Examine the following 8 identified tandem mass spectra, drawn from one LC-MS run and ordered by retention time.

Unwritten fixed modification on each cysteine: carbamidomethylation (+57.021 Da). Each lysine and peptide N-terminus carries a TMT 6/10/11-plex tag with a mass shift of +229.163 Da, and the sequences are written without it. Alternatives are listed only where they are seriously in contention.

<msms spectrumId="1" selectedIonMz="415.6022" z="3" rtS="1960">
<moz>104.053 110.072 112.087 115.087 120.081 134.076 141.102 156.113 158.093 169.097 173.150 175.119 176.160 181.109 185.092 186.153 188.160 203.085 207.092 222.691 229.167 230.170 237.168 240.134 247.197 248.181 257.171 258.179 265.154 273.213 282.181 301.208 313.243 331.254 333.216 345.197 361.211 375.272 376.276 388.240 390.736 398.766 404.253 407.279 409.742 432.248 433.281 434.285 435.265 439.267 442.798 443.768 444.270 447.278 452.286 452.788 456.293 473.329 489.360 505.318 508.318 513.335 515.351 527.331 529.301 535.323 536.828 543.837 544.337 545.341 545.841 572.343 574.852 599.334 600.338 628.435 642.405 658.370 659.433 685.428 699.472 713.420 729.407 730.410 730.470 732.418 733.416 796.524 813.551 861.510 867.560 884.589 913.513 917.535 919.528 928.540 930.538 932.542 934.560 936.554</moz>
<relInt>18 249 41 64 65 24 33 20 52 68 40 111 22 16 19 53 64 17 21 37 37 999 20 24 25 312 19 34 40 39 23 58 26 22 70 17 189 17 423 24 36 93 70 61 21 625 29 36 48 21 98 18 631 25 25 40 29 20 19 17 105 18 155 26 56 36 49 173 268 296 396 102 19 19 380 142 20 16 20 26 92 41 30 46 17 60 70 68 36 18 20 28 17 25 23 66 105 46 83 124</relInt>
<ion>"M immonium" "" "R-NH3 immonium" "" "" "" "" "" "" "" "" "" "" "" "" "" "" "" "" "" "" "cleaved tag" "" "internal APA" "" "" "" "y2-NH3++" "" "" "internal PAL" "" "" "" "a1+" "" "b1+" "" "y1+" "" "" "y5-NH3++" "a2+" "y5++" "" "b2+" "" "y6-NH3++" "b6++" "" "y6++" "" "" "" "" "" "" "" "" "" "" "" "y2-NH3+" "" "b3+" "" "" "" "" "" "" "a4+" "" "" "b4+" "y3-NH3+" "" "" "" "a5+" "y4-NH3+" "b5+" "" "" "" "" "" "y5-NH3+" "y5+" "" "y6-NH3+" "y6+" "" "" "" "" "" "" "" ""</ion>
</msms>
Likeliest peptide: MAPALRK, very strong, 99%

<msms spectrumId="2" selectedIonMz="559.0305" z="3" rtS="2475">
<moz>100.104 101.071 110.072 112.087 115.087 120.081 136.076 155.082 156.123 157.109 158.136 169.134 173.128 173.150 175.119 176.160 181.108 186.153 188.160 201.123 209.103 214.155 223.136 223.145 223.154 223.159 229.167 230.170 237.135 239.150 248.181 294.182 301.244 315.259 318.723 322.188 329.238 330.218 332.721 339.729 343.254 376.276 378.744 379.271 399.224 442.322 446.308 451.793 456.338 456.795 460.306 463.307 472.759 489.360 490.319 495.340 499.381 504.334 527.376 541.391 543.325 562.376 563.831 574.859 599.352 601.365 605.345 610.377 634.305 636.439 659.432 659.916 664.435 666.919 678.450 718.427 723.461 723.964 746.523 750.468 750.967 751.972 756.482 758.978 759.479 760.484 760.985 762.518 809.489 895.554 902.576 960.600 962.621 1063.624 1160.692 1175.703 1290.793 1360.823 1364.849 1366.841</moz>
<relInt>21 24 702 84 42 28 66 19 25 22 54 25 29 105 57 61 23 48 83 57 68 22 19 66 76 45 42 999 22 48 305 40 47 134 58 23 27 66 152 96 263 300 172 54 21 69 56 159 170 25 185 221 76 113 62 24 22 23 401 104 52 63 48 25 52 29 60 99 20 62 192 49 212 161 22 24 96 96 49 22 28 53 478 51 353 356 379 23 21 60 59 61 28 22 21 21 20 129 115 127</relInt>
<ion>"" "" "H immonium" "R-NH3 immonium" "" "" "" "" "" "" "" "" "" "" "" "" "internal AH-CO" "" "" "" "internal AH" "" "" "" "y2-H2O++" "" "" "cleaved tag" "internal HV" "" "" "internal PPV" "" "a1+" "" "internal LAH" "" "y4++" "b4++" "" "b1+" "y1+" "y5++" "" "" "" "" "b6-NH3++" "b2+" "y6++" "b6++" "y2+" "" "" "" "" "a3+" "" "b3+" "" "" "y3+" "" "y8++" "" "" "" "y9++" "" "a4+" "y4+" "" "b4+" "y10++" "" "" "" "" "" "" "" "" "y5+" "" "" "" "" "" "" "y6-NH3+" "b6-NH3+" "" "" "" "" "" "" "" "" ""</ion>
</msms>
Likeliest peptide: LLAHVRPPVSK, very strong, 99%

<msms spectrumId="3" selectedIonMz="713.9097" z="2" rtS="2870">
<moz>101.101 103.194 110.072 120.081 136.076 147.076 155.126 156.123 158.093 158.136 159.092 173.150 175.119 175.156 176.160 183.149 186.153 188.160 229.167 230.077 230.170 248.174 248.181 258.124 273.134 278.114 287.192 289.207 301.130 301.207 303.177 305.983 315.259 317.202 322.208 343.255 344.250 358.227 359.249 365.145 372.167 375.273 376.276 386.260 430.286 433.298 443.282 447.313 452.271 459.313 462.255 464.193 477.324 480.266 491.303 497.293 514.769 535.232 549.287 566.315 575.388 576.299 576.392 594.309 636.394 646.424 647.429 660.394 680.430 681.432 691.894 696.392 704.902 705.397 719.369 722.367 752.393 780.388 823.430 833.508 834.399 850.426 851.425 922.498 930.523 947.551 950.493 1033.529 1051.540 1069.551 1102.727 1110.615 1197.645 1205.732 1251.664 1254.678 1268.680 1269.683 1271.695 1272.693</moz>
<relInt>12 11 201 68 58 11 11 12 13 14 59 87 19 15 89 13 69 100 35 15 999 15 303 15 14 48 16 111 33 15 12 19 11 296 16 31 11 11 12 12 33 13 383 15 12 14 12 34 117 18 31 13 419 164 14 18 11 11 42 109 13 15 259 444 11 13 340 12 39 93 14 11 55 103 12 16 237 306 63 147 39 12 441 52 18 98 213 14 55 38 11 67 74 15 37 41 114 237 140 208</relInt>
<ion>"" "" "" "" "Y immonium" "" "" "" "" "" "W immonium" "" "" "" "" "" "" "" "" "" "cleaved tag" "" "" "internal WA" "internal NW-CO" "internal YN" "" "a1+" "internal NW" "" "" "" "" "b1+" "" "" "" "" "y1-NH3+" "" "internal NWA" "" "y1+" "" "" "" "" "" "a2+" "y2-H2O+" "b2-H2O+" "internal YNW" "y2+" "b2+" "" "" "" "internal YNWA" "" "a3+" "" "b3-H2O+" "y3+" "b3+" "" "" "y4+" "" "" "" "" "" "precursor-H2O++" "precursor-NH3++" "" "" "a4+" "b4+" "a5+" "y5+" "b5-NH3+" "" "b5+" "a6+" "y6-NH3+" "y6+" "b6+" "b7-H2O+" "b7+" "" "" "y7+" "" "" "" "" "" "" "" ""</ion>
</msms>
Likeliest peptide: SYNWAVTK, very strong, 99%

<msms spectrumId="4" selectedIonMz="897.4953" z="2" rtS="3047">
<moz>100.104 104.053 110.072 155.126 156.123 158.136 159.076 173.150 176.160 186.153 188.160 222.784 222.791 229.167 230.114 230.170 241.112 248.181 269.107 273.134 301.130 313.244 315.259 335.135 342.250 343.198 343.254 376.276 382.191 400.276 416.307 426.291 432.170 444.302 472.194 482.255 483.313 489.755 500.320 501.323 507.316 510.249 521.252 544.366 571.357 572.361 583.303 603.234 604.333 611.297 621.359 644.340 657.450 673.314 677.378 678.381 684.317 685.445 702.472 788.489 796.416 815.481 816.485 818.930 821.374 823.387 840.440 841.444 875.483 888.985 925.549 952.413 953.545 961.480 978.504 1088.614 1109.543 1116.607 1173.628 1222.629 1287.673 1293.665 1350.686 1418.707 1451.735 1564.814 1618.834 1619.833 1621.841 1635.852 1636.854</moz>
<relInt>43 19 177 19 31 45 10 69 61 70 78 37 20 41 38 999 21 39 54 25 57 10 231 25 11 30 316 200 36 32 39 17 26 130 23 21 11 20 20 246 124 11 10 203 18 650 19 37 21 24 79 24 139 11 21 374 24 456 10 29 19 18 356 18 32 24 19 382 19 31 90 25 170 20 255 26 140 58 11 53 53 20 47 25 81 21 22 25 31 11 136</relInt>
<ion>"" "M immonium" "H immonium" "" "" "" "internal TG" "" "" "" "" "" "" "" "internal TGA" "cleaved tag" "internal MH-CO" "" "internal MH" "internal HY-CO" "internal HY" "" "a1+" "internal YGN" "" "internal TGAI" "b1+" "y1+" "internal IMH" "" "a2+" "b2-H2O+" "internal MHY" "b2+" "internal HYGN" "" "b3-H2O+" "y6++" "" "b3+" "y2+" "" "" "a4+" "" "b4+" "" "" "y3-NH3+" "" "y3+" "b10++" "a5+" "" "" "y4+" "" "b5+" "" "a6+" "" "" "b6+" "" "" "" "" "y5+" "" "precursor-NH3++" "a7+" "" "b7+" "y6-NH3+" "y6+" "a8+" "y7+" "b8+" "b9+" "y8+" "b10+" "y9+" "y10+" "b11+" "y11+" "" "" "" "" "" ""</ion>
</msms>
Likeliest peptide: LTGAIMHYGNMK, very strong, 99%

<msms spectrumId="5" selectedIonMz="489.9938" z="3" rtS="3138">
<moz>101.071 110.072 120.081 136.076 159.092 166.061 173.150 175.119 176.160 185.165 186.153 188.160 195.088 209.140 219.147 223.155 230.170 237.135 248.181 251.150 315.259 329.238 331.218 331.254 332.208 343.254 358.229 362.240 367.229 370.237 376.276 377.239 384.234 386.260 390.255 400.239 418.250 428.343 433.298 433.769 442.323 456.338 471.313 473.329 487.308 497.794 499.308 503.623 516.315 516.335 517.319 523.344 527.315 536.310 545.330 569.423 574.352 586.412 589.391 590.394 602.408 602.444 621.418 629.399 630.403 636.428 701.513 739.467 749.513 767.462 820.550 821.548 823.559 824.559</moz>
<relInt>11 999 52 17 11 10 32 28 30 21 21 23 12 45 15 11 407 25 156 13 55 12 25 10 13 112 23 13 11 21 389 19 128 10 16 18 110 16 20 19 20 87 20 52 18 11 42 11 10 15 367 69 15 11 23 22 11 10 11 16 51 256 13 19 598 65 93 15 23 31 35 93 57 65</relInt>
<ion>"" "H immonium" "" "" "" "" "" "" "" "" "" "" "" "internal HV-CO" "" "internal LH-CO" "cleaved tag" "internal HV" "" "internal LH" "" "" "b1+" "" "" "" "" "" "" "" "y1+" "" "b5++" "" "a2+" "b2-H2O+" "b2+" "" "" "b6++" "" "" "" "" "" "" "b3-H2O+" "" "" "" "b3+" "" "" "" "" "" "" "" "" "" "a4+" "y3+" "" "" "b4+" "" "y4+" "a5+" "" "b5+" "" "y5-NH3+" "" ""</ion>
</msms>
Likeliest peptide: TSVLHVLIK, very strong, 99%

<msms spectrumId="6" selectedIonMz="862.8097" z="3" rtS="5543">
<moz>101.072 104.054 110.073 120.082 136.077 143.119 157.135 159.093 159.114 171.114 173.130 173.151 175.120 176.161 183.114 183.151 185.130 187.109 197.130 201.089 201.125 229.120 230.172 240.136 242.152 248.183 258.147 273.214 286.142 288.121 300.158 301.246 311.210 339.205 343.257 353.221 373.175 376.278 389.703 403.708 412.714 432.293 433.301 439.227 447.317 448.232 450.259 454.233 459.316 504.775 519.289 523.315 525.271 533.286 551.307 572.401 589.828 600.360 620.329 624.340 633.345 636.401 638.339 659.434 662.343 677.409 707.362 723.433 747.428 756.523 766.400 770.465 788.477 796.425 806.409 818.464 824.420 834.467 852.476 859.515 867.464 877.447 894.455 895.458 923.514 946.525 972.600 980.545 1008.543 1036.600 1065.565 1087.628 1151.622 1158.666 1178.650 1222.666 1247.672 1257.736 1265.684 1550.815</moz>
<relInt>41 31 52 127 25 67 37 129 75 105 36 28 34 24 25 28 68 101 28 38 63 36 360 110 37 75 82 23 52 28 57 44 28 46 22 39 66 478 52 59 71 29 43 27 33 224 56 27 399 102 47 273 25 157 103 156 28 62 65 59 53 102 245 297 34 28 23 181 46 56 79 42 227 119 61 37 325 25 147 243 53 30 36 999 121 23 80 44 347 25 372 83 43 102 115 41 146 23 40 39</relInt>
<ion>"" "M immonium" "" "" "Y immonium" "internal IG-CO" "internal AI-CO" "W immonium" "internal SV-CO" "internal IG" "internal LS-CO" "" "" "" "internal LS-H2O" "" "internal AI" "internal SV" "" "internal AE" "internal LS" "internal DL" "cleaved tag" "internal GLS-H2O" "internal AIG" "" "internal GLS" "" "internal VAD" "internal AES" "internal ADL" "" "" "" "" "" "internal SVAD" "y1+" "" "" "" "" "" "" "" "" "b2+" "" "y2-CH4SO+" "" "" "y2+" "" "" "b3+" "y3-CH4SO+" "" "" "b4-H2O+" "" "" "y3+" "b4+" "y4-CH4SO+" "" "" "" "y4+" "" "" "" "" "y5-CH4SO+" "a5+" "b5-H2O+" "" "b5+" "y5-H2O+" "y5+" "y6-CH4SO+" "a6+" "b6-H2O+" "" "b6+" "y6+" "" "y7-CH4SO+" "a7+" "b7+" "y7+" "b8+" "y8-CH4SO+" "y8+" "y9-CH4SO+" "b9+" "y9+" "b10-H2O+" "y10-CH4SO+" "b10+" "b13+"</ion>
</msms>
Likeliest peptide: GYTSWAIGLSVADLAESIM[Oxidation]K, strong, 90%

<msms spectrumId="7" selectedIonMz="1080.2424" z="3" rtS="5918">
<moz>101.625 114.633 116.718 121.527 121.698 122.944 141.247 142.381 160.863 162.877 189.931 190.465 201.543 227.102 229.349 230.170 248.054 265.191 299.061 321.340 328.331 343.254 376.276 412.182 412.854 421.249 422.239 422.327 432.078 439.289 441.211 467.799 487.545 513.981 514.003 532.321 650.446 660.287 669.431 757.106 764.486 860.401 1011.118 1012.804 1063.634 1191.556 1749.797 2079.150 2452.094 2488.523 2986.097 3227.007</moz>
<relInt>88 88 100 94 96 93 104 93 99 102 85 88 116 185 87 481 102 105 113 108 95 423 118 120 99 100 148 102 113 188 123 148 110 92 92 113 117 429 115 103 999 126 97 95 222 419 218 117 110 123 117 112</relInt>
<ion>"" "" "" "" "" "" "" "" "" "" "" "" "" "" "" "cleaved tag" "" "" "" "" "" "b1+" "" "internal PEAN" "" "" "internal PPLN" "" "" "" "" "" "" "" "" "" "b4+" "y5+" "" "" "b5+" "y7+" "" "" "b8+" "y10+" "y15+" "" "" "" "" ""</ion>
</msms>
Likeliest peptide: LPPLNIGEVLTLPEANFPSFSLPNCNR, strong, 90%

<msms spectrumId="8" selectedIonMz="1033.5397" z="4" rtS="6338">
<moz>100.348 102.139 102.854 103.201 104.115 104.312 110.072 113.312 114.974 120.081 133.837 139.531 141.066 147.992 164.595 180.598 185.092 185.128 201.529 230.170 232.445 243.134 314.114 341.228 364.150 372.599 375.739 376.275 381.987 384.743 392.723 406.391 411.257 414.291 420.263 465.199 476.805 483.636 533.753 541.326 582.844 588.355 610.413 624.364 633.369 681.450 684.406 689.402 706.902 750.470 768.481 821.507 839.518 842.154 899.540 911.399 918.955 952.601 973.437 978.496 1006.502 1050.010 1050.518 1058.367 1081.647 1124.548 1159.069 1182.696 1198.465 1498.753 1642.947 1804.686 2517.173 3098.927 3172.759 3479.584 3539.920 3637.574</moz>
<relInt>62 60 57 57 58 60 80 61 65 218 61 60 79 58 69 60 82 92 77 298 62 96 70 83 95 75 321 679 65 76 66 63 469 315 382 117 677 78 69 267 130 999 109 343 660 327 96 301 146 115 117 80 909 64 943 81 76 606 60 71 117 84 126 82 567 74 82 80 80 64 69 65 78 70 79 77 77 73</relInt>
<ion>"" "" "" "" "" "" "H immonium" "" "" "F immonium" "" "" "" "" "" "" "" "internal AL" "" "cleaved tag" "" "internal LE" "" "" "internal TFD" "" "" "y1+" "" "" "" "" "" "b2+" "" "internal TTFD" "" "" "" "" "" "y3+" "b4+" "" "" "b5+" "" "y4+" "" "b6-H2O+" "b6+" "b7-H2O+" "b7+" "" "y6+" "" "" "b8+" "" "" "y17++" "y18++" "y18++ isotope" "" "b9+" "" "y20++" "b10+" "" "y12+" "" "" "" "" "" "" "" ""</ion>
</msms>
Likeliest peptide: IAPVASALETTFDVVAAFSGVDLEGGTCSHPLTPDK, strong, 90%

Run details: Organism: Mus musculus. Left ventricles homogenized and sonicated, trypsin digested, TMT 10-plex labelled, high-pH reversed-phase fractionated; nanoLC on Easy-nLC, 120 min gradient, Q-Exactive HF DDA top 15. Recorded for this sample: strain: C57BL/6J; material: heart left ventricle. Enzymatic digestion was performed using trypsin. The peptide ions were fragmented by HCD.